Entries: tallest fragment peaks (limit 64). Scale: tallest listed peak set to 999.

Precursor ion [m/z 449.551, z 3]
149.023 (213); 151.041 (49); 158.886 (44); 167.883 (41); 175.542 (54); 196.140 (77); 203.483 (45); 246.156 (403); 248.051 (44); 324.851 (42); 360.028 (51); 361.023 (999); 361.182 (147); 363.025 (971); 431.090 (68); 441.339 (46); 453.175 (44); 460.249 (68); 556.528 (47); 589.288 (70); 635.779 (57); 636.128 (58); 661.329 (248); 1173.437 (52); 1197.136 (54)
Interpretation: GNYYFIEVN(+0.98)AR
Estimated confidence: very likely, 90%
Modified residues: deamidation on N9
Protein match: Pyruvate carboxylase 1 (pyc-1, O17732)
Organism: Caenorhabditis elegans
Neutral mass: 1345.631 Da
Identified fragments:
y2: 246.156
y3: 361.182
y5: 589.288
y4: 460.249

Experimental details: Sample from Caenorhabditis elegans. Experimental condition: material: whole worm lysate, RNA bait pulldown; time: gravid adult; medium: NGM plates with E. coli HB101. The protein sample was treated with trypsin for digestion. The peptides were measured on Q Exactive. Processing: isotope clusters collapsed and converted to charge 1; other peaks left as measured.